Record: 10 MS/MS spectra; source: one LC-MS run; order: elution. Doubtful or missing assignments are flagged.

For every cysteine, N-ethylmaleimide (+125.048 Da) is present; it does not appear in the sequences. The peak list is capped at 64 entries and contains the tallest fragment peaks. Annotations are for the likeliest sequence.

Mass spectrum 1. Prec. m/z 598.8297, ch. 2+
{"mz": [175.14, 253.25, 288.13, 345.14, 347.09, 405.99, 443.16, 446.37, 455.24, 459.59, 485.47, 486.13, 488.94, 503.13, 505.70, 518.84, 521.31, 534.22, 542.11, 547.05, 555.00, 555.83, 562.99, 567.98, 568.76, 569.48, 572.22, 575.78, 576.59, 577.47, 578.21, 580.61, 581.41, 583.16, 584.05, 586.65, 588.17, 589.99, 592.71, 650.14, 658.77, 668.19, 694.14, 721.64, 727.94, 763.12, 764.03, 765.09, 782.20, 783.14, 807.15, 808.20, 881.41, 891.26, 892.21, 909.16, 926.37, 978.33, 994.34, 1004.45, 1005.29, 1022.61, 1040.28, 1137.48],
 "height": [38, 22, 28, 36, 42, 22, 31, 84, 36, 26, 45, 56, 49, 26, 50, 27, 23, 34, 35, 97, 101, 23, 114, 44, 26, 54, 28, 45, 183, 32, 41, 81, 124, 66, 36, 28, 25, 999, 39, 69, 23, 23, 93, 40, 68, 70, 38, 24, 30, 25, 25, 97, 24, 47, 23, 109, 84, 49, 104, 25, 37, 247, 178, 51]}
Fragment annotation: 288.13 y(2); 405.99 a(3); 486.13 y(4)-NH3; 503.13 y(4); 547.05 b(4); 589.99 parent-H2O²⁺; 650.14 y(5); 694.14 b(5); 763.12 y(6); 764.03 y(6) 13C; 808.20 b(6); 891.26 b(7)-H2O; 909.16 b(7); 926.37 y(7); 994.34 a(8); 1004.45 b(8)-H2O; 1005.29 b(8)-NH3; 1040.28 y(8)
Top candidate: RNYIFNTIR (firm)
Calculated mass: 1195.6462 Da | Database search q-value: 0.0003

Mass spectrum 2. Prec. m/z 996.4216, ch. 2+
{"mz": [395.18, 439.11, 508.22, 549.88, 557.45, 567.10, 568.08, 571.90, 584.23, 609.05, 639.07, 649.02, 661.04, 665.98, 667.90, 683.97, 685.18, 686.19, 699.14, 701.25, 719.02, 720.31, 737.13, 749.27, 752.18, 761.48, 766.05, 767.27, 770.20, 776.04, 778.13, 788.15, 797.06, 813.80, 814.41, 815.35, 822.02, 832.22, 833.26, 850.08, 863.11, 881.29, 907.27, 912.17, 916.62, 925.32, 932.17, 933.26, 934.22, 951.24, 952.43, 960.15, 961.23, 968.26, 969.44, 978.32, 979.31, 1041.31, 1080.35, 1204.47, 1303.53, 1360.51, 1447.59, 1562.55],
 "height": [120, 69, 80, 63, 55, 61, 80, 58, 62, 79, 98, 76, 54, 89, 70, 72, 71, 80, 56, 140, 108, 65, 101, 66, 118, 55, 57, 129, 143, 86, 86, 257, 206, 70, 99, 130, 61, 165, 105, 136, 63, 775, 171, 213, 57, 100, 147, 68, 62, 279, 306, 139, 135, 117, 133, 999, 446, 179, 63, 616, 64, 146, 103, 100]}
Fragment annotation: 439.11 y(3); 568.08 y(4); 639.07 y(5); 661.04 a(8); 770.20 b(9)-H2O; 788.15 b(9); 797.06 y(7); 912.17 y(8); 925.32 y(17)²⁺; 951.24 b(10); 1041.31 y(9); 1080.35 b(11); 1204.47 y(10); 1303.53 y(11); 1360.51 y(12); 1447.59 y(13); 1562.55 y(14)
Top candidate: AASAEDSGVYEDGTAEEYK (firm)
Calculated mass: 1990.8280 Da | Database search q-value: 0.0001

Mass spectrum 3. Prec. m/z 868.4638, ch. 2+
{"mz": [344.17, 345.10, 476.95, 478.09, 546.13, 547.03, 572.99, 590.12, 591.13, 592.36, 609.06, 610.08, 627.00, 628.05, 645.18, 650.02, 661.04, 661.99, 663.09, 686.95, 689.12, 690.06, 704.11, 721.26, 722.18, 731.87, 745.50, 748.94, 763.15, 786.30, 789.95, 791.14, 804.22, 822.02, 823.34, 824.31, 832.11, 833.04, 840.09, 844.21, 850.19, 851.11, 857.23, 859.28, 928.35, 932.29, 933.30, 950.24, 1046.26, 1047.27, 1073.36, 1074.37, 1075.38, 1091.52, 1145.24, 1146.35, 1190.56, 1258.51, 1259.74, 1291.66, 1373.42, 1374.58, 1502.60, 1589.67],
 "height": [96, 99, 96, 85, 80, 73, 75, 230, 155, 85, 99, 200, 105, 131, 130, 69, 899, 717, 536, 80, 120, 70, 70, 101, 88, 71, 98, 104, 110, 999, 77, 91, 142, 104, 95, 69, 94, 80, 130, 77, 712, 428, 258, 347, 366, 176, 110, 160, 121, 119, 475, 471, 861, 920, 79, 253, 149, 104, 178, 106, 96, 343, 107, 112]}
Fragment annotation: 345.10 y(3); 546.13 b(5); 628.05 b(6)-NH3; 645.18 b(6); 786.30 y(8); 791.14 b(7)-NH3; 804.22 y(16)²⁺; 857.23 y(9); 859.28 parent-H2O²⁺; 928.35 y(10); 932.29 b(9)-H2O; 950.24 b(9); 1091.52 y(11); 1190.56 y(12); 1291.66 y(13); 1373.42 b(14)-H2O; 1374.58 b(14)-NH3 or y(14)-H2O; 1589.67 b(16)
Top candidate: QNTTTVYAAPGSTVVVK (firm)
Calculated mass: 1734.9152 Da | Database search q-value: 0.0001

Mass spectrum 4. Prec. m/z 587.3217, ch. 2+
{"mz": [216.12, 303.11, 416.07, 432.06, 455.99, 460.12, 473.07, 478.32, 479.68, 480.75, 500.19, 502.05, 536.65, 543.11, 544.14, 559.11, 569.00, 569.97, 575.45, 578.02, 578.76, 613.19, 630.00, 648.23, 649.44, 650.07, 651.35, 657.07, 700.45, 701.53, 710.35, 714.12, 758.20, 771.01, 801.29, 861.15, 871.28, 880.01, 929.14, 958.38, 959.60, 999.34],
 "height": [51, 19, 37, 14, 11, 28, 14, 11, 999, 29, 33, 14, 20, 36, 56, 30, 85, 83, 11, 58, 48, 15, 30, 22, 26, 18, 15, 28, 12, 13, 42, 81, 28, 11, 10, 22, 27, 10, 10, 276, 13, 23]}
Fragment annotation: 216.12 b(2); 416.07 y(3); 460.12 b(4); 479.68 y(8)²⁺; 544.14 y(4); 630.00 b(6); 714.12 y(6); 758.20 b(7); 871.28 b(8); 958.38 y(8); 999.34 b(9)
Top candidate: TNPFGLQIQR (firm)
Calculated mass: 1172.6302 Da | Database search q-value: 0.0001 | From protein: Sucrase-isomaltase, intestinal (Mgam2-ps, A0A571BDS5)

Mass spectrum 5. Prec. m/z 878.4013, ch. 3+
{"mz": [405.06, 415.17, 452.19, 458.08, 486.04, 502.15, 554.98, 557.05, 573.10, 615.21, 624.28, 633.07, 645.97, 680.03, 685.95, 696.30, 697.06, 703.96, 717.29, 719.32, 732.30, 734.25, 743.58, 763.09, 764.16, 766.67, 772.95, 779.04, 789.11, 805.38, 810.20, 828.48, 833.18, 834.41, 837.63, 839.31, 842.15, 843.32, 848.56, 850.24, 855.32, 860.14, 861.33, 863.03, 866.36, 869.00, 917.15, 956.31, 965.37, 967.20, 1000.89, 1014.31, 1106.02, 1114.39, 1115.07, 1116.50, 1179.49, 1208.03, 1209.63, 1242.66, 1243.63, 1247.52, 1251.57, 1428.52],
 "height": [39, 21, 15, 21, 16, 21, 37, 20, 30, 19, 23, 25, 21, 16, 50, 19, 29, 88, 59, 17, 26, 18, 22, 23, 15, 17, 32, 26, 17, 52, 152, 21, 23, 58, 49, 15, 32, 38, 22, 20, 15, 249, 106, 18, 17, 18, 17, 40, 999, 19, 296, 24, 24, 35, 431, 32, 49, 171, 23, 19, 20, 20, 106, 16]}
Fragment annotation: 405.06 b(4); 415.17 y(5)-H2O; 502.15 y(6)-H2O; 624.28 y(13)²⁺; 633.07 b(5); 703.96 b(6); 810.20 y(17)²⁺; 860.14 y(18)²⁺; 965.37 y(20)²⁺; 1000.89 b(19)²⁺ or y(21)²⁺; 1014.31 b(9); 1115.07 y(22)²⁺; 1179.49 y(23)²⁺; 1208.03 y(24)²⁺; 1247.52 y(13); 1251.57 y(25)²⁺
Top candidate: MSGECAPNVSVSVSTSHTTISGGGSR (firm)
Calculated mass: 2632.1857 Da | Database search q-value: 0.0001 | From protein: Keratin, type II cytoskeletal 1 (KRT1, P04264)

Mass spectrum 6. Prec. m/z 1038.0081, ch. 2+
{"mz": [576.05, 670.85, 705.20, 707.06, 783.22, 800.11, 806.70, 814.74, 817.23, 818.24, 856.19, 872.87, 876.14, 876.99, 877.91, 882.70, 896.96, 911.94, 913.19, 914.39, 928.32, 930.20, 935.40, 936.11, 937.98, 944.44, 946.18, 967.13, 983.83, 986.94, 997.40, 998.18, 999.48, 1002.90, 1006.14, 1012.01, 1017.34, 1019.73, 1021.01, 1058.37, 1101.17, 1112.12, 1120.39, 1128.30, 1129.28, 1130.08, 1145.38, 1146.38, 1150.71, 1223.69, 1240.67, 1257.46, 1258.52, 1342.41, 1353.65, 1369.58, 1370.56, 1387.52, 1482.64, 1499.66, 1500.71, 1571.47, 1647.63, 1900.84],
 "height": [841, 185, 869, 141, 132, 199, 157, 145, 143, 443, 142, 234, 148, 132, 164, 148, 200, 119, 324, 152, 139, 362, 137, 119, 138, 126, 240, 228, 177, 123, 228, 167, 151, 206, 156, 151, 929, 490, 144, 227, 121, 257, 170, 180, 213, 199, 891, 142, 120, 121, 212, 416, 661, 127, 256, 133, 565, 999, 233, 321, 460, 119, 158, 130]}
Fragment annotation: 576.05 y(5); 705.20 y(6); 800.11 b(7)-NH3; 817.23 b(7); 818.24 y(7); 928.32 y(8)-H2O; 930.20 b(8); 946.18 y(8); 1017.34 y(9); 1058.37 b(9); 1129.28 b(10); 1145.38 y(10); 1146.38 y(10) 13C; 1257.46 b(11); 1258.52 y(11); 1370.56 b(12); 1387.52 y(12); 1482.64 y(13)-H2O or b(13)-NH3; 1499.66 b(13); 1500.71 y(13); 1647.63 y(14); 1900.84 b(17)
Top candidate: ANQNFLELQAQLEGTENR (firm)
Calculated mass: 2074.0079 Da | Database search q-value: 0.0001

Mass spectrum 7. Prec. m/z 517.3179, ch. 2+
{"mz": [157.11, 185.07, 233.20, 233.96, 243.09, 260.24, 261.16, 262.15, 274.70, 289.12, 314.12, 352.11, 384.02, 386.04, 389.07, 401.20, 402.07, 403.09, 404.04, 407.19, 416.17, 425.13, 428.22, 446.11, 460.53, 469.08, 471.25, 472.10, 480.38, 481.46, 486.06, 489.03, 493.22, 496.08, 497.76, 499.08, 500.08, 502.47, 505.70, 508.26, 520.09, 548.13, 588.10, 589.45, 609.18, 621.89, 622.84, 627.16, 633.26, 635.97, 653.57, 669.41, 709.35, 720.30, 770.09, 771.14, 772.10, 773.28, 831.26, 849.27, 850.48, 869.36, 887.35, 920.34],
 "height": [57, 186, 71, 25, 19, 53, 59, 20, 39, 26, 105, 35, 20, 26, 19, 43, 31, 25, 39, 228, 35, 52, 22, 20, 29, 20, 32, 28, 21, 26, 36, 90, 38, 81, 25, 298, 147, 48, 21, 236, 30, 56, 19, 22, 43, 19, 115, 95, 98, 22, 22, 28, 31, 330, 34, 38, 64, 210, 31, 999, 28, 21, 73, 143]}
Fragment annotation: 157.11 a(2); 185.07 b(2); 243.09 y(2)-NH3; 260.24 y(2); 314.12 b(3); 389.07 y(3)-H2O; 401.20 b(4); 407.19 y(3); 496.08 b(5)-H2O; 508.26 parent-H2O²⁺; 520.09 y(4); 609.18 b(6)-H2O; 627.16 b(6); 633.26 y(5); 720.30 y(6); 831.26 y(7)-H2O; 849.27 y(7); 869.36 b(8)-H2O; 887.35 b(8); 920.34 y(8)
Top candidate: LAESLIFLK (tentative); alternatively LAESLLFLK (tentative)
Mass alone cannot separate the I and L versions.

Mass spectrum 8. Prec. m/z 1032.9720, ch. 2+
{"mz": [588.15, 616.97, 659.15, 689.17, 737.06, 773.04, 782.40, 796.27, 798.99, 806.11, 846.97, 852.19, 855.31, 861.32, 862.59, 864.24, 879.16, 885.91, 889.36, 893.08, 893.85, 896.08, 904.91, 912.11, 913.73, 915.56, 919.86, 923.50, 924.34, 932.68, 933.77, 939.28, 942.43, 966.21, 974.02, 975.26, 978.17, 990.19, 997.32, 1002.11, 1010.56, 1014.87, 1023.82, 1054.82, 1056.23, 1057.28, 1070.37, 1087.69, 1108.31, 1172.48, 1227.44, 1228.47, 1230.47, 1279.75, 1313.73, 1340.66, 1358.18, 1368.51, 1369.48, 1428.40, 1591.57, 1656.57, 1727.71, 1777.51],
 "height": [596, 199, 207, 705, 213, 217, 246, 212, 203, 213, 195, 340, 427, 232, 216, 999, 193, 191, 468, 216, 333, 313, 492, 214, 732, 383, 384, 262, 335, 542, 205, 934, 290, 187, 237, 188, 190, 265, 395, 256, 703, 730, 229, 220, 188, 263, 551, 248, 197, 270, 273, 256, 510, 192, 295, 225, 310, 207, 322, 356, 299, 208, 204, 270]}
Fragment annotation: 588.15 y(5); 689.17 y(6); 796.27 y(13)²⁺; 852.19 y(7); 889.36 y(14)²⁺; 932.68 y(15)²⁺; 939.28 y(8); 978.17 b(8)-NH3; 1023.82 parent-H2O²⁺; 1070.37 y(9); 1108.31 b(9)-H2O; 1428.40 y(12); 1591.57 y(13); 1777.51 y(14)
Top candidate: TVSWYDNEMSYTSNLVR (firm)
Calculated mass: 2063.9259 Da | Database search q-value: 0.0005

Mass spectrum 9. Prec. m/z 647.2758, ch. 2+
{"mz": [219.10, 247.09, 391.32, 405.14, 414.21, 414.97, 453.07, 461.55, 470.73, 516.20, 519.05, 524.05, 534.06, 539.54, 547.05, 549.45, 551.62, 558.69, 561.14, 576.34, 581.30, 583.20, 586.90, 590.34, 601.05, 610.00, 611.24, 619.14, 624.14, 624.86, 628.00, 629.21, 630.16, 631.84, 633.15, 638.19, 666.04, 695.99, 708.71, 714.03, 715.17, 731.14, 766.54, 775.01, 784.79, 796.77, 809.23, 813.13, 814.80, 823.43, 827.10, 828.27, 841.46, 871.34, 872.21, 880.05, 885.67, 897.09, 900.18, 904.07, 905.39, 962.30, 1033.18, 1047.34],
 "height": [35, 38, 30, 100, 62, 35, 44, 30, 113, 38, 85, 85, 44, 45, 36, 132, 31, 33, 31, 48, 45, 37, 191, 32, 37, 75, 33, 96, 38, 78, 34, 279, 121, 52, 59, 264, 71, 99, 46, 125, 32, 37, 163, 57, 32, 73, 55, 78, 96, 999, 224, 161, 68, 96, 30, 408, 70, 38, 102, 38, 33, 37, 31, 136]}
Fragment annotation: 247.09 b(2); 453.07 a(4); 519.05 y(4); 524.05 y(8)²⁺; 610.00 b(5)-H2O; 628.00 b(5); 638.19 parent-H2O²⁺; 666.04 y(5); 775.01 b(6); 813.13 y(6); 900.18 y(7); 904.07 b(7); 1033.18 b(8); 1047.34 y(8)
Top candidate: DMFSFFEENK (firm)
Calculated mass: 1292.5383 Da | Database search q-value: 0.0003

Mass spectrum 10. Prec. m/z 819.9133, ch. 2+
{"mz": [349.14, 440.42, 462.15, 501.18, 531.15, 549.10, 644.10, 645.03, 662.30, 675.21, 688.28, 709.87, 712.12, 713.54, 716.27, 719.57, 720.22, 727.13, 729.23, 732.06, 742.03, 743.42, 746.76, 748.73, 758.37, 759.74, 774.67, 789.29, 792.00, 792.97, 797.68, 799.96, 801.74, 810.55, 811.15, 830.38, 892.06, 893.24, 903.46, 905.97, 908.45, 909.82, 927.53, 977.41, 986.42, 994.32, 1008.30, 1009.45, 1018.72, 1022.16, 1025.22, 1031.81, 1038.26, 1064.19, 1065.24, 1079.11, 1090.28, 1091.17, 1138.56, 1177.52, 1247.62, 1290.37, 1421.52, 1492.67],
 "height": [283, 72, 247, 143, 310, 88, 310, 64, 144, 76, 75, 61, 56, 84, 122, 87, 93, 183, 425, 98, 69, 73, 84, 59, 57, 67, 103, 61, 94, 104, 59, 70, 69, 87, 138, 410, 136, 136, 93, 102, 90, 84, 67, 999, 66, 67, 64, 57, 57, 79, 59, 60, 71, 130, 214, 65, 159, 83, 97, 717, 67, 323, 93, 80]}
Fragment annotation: 349.14 b(3); 462.15 b(4); 501.18 y(5); 531.15 b(5)-H2O; 549.10 b(5); 644.10 b(6)-H2O; 645.03 b(6)-H2O 13C; 662.30 b(6); 712.12 y(6)-NH3; 729.23 y(6); 811.15 parent-H2O²⁺; 830.38 y(7); 893.24 b(8)-NH3; 977.41 y(8); 1090.28 y(9); 1091.17 y(9) 13C; 1138.56 b(9); 1177.52 y(10); 1290.37 y(11); 1421.52 b(12); 1492.67 b(13)
Top candidate: NAYISIFTCPSVAK (firm)
Calculated mass: 1637.8123 Da | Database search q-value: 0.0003

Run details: Digestion of the proteins employed trypsin. Acquired on Orbitrap Fusion Lumos with CID. Low-resolution MS/MS; allow 0.5 m/z on fragment masses.